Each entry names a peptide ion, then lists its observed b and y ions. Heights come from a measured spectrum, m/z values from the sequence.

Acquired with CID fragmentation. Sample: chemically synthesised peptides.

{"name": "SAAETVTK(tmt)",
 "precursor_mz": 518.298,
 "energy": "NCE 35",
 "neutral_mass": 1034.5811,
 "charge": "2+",
 "mzs": [230.114,359.156,376.276,403.745,439.263,460.204,474.782,477.323,559.272,576.392,660.320,677.440,806.482,877.519],
 "intensities": [7,12,28,4,17,19,8,100,50,17,13,17,2,8],
 "ann": ["b3","b4","y1","y5^2+","y6^2+","b5","y7^2+","y2","b6","y3","b7","y4","y5","y6"]}

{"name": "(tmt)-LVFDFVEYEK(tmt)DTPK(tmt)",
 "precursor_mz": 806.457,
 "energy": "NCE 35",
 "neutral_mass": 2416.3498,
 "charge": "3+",
 "mzs": [343.254,376.276,442.323,473.328,523.834,574.376,588.355,589.391,669.887,689.403,704.418,734.408,783.943,851.486,857.477,864.984,914.990,922.498,950.555,973.022,988.524,1021.548,1038.059,1046.661,1079.597,1175.704,1242.661,1338.767,1371.703,1467.810,1843.988],
 "intensities": [27,42,24,50,45,78,12,11,64,15,84,19,7,20,49,23,22,100,22,20,24,3,30,7,27,5,5,4,12,3,3],
 "ann": ["b1","y1","b2","y2","y5^2+","y3","y6^2+","b3","y7^2+","y4","b4","y8^2+","y9^2+","b5","y10^2+","b10^2+","y11^2+","b11^2+","b6","b12^2+","y12^2+","b13^2+","y13^2+","y5","b7","y6","b8","y7","b9","y8","b11"]}

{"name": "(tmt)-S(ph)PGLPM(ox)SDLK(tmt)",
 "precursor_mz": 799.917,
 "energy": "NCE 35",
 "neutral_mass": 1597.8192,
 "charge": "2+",
 "mzs": [376.276,397.169,468.257,489.360,551.243,601.836,604.387,664.327,691.419,761.380,838.454,908.415,935.507,995.447,1048.591,1105.612,1110.474,1202.665,1223.558],
 "intensities": [11,61,3,64,10,4,4,87,9,5,2,3,89,1,6,1,29,100,5],
 "ann": ["y1","b1","y6^2+","y2","b3","y9^2+","y3","b4","y4","b5","y5","b6","y6","b7","y7","y8","b8","y9","b9"]}